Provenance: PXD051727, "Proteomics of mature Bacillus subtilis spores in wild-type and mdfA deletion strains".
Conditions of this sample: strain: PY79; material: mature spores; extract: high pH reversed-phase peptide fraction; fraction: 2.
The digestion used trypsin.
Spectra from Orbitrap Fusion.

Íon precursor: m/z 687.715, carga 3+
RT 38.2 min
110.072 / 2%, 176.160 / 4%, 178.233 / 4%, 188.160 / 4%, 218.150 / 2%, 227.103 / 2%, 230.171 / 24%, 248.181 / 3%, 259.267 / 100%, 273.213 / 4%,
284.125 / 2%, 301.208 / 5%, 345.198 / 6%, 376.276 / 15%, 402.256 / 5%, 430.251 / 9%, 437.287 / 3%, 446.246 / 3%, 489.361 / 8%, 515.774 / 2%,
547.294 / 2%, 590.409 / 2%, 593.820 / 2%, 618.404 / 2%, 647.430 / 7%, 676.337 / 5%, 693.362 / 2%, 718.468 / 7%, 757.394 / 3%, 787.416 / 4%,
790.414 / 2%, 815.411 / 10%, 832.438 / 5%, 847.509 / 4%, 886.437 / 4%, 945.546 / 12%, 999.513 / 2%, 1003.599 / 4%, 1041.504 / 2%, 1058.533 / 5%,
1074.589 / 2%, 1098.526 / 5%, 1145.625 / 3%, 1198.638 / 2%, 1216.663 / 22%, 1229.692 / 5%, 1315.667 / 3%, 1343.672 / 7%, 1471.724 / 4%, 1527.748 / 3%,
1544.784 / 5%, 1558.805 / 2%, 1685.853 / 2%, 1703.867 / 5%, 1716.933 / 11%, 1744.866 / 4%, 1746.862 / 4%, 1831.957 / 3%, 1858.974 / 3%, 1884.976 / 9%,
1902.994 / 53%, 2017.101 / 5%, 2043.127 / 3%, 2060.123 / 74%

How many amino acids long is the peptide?
It has 15 residues.

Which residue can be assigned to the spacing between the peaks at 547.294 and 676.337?
A gap of 129.043 fits glutamate (E), residue mass 129.043.

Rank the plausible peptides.
(+229.16)-DTTERPEGVEAGTLK(+229.16) - 99%

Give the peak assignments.
mz,ion
230.171,whole tag
376.276,y1
1716.933,y14
815.411,b5-NH3
489.361,y2
718.468,y5
647.430,y4
1343.672,b10
345.198,b1
832.438,b5
1058.533,b7
1229.692,y10
1098.526,b8-NH3
676.337,b4
1003.599,y8
847.509,y6
1471.724,b12
1315.667,a10
446.246,b2
547.294,b3
284.125,int(PEG)
1041.504,b7-NH3
590.409,y3
1685.853,b14
Probable second peptide in the scan: (+229.16)-AEPTEELK(+229.16) (2+, m/z 687.90): b2 430.251, y3 618.404, b5 757.394, b6 886.437, y6 945.546, y7 1074.589